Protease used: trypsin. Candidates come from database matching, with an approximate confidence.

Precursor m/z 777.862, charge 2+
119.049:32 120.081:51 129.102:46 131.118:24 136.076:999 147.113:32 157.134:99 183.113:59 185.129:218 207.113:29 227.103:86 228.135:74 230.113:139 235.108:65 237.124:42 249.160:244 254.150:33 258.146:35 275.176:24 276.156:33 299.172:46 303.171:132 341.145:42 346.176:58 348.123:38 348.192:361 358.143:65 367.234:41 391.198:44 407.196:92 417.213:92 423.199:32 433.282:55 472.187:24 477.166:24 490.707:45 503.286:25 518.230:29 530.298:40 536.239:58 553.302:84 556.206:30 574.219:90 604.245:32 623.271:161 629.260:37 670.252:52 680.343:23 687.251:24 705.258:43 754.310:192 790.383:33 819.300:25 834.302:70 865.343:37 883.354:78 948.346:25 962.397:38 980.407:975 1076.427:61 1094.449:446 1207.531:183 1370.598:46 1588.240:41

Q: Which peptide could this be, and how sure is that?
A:
1. LAYINPEMSEMEK (confidence 99%)

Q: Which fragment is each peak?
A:
m/z 136.076: imm. Y
m/z 980.407: y8
m/z 1094.449: y9
m/z 348.192: b3
m/z 185.129: b2
m/z 754.310: y6
m/z 1207.531: y10
m/z 623.271: y5
m/z 157.134: a2
m/z 407.196: y3
m/z 574.219: internal-PEMSE
m/z 227.103: internal-PE
m/z 883.354: y7
m/z 228.135: internal-IN
m/z 358.143: internal-PEM
m/z 235.108: internal-AY
m/z 536.239: y4
m/z 129.102: y1-H2O
m/z 1370.598: y11
m/z 490.707: y8²⁺
m/z 391.198: internal-YIN
m/z 705.258: internal-PEMSEM
m/z 341.145: internal-NPE
m/z 348.123: internal-EMS
m/z 962.397: y8-H2O
m/z 865.343: y7-H2O
m/z 258.146: y2-H2O
m/z 276.156: y2
m/z 147.113: y1
m/z 207.113: internal-AY-CO
m/z 518.230: y4-H2O
m/z 477.166: internal-EMSE
m/z 472.187: internal-NPEM

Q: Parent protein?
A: Stress-induced-phosphoprotein 1 (G4VPU9), residues 133 to 145.